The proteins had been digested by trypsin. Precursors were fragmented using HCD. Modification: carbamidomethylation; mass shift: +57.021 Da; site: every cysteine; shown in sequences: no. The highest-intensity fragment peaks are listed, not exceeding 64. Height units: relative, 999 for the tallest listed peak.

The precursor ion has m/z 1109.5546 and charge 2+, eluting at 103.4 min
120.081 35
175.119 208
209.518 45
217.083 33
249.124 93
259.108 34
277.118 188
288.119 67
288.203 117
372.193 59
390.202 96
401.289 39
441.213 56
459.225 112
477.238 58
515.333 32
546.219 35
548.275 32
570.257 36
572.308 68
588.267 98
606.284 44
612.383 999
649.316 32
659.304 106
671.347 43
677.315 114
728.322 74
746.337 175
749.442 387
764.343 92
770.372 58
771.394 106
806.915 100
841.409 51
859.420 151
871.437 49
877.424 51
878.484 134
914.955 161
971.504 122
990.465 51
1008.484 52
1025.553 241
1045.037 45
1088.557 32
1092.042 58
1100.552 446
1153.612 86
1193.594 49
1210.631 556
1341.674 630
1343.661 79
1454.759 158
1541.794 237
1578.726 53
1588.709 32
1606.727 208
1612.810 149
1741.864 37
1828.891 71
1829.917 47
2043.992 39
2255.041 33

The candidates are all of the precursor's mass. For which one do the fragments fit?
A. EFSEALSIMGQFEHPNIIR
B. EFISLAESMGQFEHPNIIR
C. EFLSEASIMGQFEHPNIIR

EFLSEASIMGQFEHPNIIR, choice C.

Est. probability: 99%
Labelled peaks: 120.081 -> imm F; 175.119 -> y1; 217.083 -> int SE; 249.124 -> a2; 259.108 -> b2-H2O; 277.118 -> b2; 288.119 -> int SEA; 288.203 -> y2; 372.193 -> b3-H2O; 390.202 -> b3; 401.289 -> y3; 459.225 -> b4-H2O; 477.238 -> b4; 515.333 -> y4; 588.267 -> b5-H2O; 606.284 -> b5; 612.383 -> y5; 649.316 -> a6; 659.304 -> b6-H2O; 671.347 -> y11++; 677.315 -> b6; 746.337 -> b7-H2O; 749.442 -> y6; 764.343 -> b7; 771.394 -> y13++; 806.915 -> y14++; 859.420 -> b8-H2O; 871.437 -> y15++; 877.424 -> b8; 878.484 -> y7; 914.955 -> y16++; 971.504 -> y17++; 990.465 -> b9-H2O; 1008.484 -> b9; 1025.553 -> y8; 1045.037 -> y18++; 1100.552 -> prec-H2O++; 1153.612 -> y9; 1193.594 -> y10-NH3; 1210.631 -> y10; 1341.674 -> y11; 1454.759 -> y12; 1541.794 -> y13; 1578.726 -> a14; 1588.709 -> b14-H2O; 1606.727 -> b14; 1612.810 -> y14; 1741.864 -> y15; 1828.891 -> y16; 2043.992 -> b18